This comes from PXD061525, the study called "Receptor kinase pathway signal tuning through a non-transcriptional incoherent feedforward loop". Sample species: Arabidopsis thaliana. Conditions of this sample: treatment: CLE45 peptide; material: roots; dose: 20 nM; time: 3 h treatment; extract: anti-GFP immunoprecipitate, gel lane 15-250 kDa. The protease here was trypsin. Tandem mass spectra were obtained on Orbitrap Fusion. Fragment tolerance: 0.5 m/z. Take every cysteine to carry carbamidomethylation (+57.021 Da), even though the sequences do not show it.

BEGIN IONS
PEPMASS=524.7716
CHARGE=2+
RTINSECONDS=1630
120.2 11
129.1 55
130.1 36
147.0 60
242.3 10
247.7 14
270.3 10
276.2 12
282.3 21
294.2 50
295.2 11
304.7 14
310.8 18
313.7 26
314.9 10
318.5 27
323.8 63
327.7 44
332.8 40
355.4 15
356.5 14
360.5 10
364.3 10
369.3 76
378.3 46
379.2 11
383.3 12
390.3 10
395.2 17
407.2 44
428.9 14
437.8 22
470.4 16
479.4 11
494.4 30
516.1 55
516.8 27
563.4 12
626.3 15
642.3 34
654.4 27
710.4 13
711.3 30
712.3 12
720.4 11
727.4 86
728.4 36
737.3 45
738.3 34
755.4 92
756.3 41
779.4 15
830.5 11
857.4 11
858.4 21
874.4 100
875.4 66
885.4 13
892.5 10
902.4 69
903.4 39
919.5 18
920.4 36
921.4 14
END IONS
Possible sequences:
* RLHSCTFK | almost certain
Chemical formula: C45H73N15O12S | Matched intensity: 42% | Backbone bonds with an ion: 7 of 7 | Precursor neutral mass: 1047.529 Da
Peak identities: F immonium (120.2), a1 (129.1), y1 (147.0), a2 (242.3), b2 (270.3), y2-H2O (276.2), y2 (294.2), b5^2 (327.7), b3-NH3 (390.3), y3 (395.2), b3 (407.2), b4 (494.4), prec-H2O^2 (516.1), y5 (642.3), b5 (654.4), b6-H2O (737.3), b6 (755.4), b6 13C (756.3), y6 (779.4), b7-NH3 (885.4), y7 (892.5), b7 (902.4), b7 13C (903.4)